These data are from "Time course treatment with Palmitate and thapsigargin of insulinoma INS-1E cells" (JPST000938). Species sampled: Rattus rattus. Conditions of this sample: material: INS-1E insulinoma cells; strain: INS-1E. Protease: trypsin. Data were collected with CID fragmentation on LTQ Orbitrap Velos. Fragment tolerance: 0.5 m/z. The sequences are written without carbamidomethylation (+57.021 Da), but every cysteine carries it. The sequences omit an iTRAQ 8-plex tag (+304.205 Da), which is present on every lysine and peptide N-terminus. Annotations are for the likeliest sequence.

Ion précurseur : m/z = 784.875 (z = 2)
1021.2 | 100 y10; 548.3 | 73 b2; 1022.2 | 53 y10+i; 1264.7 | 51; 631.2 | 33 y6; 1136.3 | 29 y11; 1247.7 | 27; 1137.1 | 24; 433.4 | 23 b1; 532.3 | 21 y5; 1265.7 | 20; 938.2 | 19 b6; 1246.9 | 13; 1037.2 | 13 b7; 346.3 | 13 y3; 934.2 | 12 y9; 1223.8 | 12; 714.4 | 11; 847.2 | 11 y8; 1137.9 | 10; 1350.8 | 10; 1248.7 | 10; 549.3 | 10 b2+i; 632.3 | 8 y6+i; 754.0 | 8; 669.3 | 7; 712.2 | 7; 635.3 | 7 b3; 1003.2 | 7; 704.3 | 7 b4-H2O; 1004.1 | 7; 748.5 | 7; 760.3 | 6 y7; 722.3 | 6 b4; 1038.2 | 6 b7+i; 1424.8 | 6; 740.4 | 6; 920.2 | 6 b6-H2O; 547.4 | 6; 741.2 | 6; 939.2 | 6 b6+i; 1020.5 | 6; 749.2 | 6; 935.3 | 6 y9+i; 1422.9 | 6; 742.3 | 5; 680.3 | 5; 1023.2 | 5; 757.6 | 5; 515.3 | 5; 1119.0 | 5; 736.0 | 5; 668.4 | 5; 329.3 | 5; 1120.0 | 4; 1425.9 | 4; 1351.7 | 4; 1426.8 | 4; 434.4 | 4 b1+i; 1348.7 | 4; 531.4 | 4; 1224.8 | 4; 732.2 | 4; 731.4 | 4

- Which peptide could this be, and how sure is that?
  QDSSSEVGENGR [99%]

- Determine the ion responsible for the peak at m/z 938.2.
  That peak, m/z 938.2, is b6: the first 6 residues (QDSSSE), charge 1+.